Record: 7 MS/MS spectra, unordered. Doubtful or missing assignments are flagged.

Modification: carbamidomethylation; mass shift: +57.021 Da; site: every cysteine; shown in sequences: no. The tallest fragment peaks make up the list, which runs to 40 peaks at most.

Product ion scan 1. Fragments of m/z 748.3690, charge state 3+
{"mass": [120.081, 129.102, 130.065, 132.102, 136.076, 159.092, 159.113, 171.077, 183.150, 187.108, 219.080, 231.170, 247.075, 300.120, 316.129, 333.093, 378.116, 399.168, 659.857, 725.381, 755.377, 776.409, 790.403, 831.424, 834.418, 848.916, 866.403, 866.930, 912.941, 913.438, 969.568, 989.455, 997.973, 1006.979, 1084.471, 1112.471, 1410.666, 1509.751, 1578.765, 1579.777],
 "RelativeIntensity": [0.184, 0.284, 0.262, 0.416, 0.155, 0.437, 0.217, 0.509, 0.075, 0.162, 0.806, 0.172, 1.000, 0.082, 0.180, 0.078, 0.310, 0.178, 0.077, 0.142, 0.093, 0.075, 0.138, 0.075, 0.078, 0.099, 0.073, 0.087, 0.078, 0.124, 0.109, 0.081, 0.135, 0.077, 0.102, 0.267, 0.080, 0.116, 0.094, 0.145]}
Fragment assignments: 132.102 y1, 136.076 immonium Y, 159.092 immonium W, 159.113 SV-CO internal, 187.108 SV internal, 219.080 a2, 231.170 y2, 247.075 b2, 316.129 WE internal, 378.116 b3, 755.377 b14²⁺, 912.941 b16²⁺, 913.438 b16²⁺ iso1, 997.973 b18-H2O²⁺, 1006.979 b18²⁺, 1084.471 a10, 1112.471 b10, 1410.666 b13, 1509.751 b14
Rank 1: DMMYGGMRGIKGLVWETSVL - fairly high, 90%
Molecular formula: C99H159N25O28S3
Theoretical neutral mass: 2242.0949 Da
Bond coverage: 8 of 19
Protein: Citrate synthase (LOC113496076, A0A7E5VS57)

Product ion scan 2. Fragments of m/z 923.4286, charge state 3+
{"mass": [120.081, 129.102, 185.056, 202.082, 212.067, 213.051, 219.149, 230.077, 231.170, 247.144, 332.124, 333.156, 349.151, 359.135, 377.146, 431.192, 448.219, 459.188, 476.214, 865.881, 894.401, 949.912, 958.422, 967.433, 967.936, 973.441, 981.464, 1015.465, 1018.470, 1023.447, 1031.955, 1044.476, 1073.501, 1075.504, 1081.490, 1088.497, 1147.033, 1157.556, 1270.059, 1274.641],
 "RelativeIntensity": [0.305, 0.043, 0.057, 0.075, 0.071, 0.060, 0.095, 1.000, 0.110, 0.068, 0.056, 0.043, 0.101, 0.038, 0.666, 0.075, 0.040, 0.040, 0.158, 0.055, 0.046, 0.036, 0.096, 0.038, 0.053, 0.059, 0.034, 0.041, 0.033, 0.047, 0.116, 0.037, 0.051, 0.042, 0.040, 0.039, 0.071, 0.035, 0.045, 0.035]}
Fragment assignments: 120.081 immonium F, 202.082 a2, 212.067 b2-H2O, 213.051 b2-NH3, 219.149 FV-CO internal, 230.077 b2, 231.170 y2, 247.144 FV internal, 333.156 FGQ internal, 349.151 a3, 359.135 b3-H2O, 377.146 b3, 448.219 a4, 459.188 b4-NH3, 476.214 b4, 1023.447 b10, 1073.501 y21²⁺, 1075.504 y10, 1147.033 y22²⁺, 1274.641 y12
Rank 1: DNFVFGQSGAGNNWAKGHYTEGAELV - fairly high, 90%
Molecular formula: C123H174N34O40
Theoretical neutral mass: 2767.2627 Da
Bond coverage: 8 of 25

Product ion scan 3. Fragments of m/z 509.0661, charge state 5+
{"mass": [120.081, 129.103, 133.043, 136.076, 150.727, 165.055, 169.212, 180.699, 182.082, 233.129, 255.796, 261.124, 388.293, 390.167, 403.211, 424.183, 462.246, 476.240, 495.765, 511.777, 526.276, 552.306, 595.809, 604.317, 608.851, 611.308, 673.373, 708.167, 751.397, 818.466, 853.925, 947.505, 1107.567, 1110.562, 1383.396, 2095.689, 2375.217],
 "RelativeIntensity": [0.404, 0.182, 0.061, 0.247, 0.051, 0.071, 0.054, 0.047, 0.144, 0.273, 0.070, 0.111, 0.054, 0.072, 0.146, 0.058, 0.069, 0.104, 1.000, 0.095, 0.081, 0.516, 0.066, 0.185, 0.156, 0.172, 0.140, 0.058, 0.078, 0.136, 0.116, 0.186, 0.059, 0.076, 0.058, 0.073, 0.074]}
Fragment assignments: 120.081 immonium F, 129.103 y1-H2O, 136.076 immonium Y, 388.293 y3, 390.167 PYE internal, 403.211 y10³⁺, 476.240 b8²⁺, 595.809 y10-NH3²⁺, 604.317 y10²⁺, 611.308 b11²⁺, 818.466 y7, 853.925 b15-NH3²⁺, 947.505 y8, 1107.567 b10, 1110.562 y9
Rank 1: DKSMRSVFVGNIPYEATEEKLK - fairly high, 90%
Molecular formula: C112H181N29O36S
Theoretical neutral mass: 2540.2945 Da
Bond coverage: 8 of 21
Protein: Cleavage stimulation factor subunit 2 isoform X1 (LOC113505766, A0A7E5WU60)

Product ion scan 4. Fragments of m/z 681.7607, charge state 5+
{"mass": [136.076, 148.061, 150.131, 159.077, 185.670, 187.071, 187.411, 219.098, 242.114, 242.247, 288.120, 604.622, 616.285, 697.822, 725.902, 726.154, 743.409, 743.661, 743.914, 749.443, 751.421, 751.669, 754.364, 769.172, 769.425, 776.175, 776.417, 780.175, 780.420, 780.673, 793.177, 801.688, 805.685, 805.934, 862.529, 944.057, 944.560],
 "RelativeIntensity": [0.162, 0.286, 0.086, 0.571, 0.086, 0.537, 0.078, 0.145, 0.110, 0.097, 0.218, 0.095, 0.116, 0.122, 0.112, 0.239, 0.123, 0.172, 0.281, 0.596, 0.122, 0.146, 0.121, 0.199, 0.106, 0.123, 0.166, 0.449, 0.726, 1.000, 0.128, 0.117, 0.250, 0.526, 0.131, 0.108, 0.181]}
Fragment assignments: 136.076 immonium Y, 148.061 y1, 159.077 a2, 187.071 b2, 219.098 y2, 288.120 b3, 749.443 y14²⁺, 862.529 y16²⁺, 944.057 y17²⁺, 944.560 y17²⁺ iso1
Rank 1: DATPFRQWYESHYLLPLGRKKGAKLTEAE - fairly high, 90%
Molecular formula: C156H238N42O44
Theoretical neutral mass: 3403.7677 Da
Bond coverage: 7 of 28

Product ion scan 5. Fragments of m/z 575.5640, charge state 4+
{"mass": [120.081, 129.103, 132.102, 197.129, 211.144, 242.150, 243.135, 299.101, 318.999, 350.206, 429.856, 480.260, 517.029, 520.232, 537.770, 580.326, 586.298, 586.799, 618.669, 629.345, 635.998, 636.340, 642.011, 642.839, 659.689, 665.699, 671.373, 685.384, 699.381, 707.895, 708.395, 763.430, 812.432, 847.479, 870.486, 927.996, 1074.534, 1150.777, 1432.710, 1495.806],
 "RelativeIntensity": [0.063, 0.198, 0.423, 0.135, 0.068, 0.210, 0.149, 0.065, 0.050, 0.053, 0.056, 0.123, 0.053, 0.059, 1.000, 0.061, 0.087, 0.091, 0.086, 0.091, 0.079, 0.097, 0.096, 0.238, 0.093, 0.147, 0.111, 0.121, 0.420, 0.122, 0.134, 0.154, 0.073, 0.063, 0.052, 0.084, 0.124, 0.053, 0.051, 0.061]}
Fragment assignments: 132.102 y1, 211.144 PL internal, 242.150 y2-H2O, 243.135 y2-NH3, 480.260 b8²⁺, 537.770 b9²⁺, 580.326 b15³⁺, 586.298 b10²⁺, 586.799 b10²⁺ iso1, 618.669 b16³⁺, 642.839 b11²⁺, 763.430 b13²⁺, 1074.534 b9
Rank 1: DGRTIRYPDPLIKVNDSVQL - fairly high, 90%
Molecular formula: C101H167N29O32
Theoretical neutral mass: 2298.2332 Da
Bond coverage: 8 of 19
Protein: 40S ribosomal protein S4 (LOC113495374, A0A7E5VNH5)

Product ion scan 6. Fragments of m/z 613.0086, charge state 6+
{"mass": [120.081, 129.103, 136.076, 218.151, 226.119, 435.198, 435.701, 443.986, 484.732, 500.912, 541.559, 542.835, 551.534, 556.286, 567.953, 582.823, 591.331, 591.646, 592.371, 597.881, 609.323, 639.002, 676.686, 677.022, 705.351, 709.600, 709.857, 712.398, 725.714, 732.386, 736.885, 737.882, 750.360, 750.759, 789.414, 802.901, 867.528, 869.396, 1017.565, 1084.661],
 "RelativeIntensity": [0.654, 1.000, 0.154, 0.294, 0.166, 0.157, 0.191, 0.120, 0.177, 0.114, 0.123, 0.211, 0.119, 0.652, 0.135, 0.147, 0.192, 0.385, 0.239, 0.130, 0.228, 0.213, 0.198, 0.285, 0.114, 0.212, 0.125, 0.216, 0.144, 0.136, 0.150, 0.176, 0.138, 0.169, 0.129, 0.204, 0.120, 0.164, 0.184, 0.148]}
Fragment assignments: 120.081 immonium F, 136.076 immonium Y, 218.151 y2, 226.119 b2-H2O, 542.835 y10²⁺, 582.823 b10-NH3²⁺, 591.331 b10²⁺, 592.371 y11²⁺, 712.398 b12²⁺, 750.759 y20³⁺, 1084.661 y10
Rank 1: DKLKPQEQLTLEPYERDHAVVVGIFRPPAKKA - low, 60%

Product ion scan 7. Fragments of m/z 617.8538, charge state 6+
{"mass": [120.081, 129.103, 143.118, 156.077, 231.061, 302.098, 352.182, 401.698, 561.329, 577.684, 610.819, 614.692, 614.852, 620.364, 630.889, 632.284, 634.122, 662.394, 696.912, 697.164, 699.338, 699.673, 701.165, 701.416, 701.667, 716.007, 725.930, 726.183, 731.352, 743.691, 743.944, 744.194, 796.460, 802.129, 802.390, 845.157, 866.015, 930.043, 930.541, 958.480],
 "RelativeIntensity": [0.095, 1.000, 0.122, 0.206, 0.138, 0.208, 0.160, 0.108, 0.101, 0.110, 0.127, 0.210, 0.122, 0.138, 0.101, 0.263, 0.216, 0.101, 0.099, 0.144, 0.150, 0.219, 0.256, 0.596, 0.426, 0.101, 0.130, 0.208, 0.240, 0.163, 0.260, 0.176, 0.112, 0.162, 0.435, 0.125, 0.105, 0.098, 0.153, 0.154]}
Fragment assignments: 120.081 immonium F, 129.103 y1-H2O, 401.698 b7²⁺, 614.852 precursor-H2O⁶⁺, 620.364 y19³⁺, 630.889 y12²⁺, 632.284 b5, 731.352 b6, 802.129 y24³⁺, 802.390 b7, 930.043 y19²⁺, 930.541 y19²⁺ iso1, 958.480 b9
Rank 1: DMRQTVAVGVIKGVNFKEAGGGKVTKAAEKATKGKK - low, 60%

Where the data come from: The sample under study is from Trichoplusia ni. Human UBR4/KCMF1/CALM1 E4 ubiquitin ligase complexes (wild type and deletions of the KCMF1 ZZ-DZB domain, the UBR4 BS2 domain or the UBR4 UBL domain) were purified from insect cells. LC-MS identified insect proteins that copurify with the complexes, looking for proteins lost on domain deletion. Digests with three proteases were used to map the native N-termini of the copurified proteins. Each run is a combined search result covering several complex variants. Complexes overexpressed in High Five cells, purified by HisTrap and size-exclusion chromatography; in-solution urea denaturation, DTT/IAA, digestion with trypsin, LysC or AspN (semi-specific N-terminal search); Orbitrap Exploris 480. Conditions of this sample: strain: High Five cells; material: purified recombinant human UBR4/KCMF1/CALM1 complex with copurified insect proteins; extract: HisTrap affinity and size-exclusion purification. Enzymatic digestion was performed using Asp-N. Spectra from Orbitrap Exploris 480, fragmentation method HCD.